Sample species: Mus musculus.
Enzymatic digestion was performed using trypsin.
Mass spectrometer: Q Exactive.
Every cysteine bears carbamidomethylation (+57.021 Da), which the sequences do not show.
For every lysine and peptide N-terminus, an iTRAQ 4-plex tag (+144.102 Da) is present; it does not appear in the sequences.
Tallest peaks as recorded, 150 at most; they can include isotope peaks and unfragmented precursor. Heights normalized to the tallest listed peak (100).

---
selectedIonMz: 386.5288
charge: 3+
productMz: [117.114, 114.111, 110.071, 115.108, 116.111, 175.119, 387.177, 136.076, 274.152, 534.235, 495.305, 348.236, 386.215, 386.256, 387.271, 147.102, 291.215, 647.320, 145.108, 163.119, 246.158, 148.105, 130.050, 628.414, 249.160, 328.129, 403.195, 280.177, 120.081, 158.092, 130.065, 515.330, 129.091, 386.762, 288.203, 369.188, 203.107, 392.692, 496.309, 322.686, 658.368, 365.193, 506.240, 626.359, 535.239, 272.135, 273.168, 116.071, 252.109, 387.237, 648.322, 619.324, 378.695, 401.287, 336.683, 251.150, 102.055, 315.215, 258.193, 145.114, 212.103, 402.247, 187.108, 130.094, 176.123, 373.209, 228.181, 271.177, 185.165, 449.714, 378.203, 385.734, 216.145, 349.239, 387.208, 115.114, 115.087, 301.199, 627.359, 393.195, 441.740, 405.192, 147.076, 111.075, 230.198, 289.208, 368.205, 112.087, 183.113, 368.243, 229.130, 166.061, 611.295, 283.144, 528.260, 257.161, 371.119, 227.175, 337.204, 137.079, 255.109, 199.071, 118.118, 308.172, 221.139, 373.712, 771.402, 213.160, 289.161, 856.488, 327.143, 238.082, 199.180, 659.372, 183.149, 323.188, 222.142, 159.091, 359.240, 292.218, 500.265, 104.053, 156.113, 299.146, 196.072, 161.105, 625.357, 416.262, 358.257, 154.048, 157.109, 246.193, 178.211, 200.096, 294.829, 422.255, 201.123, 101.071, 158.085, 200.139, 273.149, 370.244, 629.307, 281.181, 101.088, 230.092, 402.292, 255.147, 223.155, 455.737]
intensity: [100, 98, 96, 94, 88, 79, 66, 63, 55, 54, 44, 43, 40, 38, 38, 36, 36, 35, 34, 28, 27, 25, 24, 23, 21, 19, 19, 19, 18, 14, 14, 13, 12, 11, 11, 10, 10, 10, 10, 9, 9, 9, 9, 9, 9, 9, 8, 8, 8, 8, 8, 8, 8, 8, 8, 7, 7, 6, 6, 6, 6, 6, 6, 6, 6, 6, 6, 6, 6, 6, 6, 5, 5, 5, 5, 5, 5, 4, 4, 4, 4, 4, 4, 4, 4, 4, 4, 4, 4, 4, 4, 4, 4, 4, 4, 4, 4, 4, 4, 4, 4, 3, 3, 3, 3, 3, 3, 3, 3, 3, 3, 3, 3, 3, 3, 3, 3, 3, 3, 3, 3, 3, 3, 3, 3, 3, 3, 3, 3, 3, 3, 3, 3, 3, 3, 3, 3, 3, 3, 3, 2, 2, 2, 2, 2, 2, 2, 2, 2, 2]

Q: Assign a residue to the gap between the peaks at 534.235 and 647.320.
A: The spacing comes out at 113.085. That corresponds to leucine or isoleucine (L/I), residue mass 113.084.

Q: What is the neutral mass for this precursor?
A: That works out to 1156.565 Da: (m/z − 1.00728) × 3.

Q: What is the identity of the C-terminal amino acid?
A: Glutamine, i.e. Q.

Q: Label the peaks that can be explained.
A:
147.076	y1 +Q
274.152	b1 +E
403.195	b2 +E
534.235	b3 +M
647.320	b4 +I
392.692	b5++ +H
449.714	b6++ +N
130.050	y1-NH3
629.307	b4-H2O
246.158	a1
506.240	a3
619.324	a4
365.193	int IHN
101.071	Q immonium
102.055	E immonium
104.053	M immonium
110.071	H immonium
145.108	whole tag
114.111	reporter ion
115.108	reporter ion
115.114	reporter ion
116.111	reporter ion
117.114	reporter ion
111.075	H immonium M+1
118.118	reporter ion M+1
393.195	b5++ M+1
535.239	b3 M+1
648.322	b4 M+1

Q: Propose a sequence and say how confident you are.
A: EEMIHNLQ
Probability: 95%
Could also be: none

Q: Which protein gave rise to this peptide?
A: 26S proteasome non-ATPase regulatory subunit 12 (Psmd12, Q9D8W5), residues 449 to 456.

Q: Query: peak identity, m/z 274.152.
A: The m/z 274.152 peak is b1, meaning the first residue (E), charge 1+.